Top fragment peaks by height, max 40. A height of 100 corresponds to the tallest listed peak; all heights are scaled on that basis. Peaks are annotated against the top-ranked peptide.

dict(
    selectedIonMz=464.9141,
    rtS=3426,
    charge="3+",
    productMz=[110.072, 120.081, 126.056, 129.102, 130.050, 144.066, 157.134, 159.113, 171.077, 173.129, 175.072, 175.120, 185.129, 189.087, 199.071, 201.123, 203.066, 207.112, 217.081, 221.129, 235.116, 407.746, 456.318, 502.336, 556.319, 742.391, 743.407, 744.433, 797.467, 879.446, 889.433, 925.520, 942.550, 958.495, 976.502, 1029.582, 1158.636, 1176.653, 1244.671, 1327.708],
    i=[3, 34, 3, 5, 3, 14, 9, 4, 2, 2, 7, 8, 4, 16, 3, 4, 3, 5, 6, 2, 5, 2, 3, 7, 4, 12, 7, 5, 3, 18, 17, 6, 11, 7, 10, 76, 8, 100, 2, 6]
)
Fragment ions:
- 175.120: y1
- 407.746: y6^2+
- 942.550: y7
- 1029.582: y8
- 1176.653: y9
- 217.081: b2
- 556.319: y4-NH3
- 797.467: y6-NH3
- 925.520: y7-NH3
- 1158.636: y9-H2O
- 199.071: b2-H2O
- 189.087: a2
- 120.081: imm(F)
Likeliest peptide: DTFSQQILRER [99%]
Calculated monoisotopic mass: 1391.7157 Da | Mass error: +3.4 ppm | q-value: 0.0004 | Source protein: Importin-13 (IPO13, O94829) | Species: Homo sapiens | Neutral mass: 1391.720 Da

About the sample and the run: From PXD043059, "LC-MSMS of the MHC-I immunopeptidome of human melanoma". Organism: Homo sapiens. The sample: extract: MHC class I immunoprecipitated peptides. Digestion: none; peptides measured without protease treatment. Run on orbitrap.